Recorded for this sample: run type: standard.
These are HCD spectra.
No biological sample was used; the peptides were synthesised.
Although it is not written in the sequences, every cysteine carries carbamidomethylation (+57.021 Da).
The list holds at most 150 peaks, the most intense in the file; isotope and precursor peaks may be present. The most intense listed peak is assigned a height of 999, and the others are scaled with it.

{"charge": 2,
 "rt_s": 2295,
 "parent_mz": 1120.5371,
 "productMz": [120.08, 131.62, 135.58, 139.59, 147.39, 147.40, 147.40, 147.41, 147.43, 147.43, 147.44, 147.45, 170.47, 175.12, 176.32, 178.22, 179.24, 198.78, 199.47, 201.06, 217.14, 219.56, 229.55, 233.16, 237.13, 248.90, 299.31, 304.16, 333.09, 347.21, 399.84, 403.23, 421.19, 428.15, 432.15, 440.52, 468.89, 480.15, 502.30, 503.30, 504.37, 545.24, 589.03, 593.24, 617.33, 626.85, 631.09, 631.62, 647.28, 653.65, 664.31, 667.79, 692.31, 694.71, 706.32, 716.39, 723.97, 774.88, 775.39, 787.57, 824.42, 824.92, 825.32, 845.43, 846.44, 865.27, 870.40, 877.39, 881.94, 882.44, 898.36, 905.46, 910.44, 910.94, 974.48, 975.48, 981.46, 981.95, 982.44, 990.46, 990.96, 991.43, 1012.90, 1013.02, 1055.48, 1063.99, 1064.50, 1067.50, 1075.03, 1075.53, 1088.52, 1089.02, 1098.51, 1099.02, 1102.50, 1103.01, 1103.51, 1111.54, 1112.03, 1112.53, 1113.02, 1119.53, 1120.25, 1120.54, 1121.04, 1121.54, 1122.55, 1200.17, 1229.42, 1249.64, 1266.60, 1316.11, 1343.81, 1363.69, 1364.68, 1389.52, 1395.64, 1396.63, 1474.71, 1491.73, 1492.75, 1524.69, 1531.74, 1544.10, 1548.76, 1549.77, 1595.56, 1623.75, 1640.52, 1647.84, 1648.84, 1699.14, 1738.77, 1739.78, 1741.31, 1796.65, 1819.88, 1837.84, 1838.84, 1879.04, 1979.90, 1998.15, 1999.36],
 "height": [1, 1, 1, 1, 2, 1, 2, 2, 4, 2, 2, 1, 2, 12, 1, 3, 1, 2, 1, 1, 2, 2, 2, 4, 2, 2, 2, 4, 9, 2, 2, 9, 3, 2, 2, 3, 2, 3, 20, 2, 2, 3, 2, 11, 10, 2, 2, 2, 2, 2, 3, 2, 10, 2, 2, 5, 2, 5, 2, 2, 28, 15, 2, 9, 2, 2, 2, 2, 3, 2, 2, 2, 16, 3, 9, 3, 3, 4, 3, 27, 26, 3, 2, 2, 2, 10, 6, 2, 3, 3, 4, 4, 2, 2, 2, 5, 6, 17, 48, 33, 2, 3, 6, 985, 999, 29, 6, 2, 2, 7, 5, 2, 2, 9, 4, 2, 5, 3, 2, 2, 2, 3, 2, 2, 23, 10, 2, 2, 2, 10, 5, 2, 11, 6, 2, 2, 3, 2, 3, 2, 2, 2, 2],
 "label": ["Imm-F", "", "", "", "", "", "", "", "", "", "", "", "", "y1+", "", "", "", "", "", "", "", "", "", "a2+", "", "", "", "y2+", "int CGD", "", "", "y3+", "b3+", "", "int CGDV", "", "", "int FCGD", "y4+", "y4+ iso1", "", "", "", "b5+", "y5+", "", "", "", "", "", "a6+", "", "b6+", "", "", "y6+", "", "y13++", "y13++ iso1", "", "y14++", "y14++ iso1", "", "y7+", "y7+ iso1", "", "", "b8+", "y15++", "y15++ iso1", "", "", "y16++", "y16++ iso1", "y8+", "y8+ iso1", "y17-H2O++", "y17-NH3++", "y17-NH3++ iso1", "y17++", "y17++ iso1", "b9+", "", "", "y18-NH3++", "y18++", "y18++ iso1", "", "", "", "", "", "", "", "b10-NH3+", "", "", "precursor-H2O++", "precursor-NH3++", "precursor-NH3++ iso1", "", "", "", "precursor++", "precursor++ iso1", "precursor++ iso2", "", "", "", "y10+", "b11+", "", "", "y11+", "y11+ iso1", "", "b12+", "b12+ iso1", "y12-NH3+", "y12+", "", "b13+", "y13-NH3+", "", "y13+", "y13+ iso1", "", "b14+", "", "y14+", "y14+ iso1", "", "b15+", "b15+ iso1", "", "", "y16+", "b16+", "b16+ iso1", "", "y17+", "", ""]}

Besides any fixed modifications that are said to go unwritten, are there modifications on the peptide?
No, nothing to report.

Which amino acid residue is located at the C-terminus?
Arginine, symbol R.

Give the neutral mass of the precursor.
Mass (neutral) 2239.060 Da, computed as (m/z − 1.00728) × 2.

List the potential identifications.
LFCGDVGQNKFEEVDVVER
ID confidence: 99%

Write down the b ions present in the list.
b3, b5, b6, b8, b9, b11, b12, b13, b14, b15 and b16.

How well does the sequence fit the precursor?
Calculation gives m/z 1120.5362, hence an error of +0.8 ppm.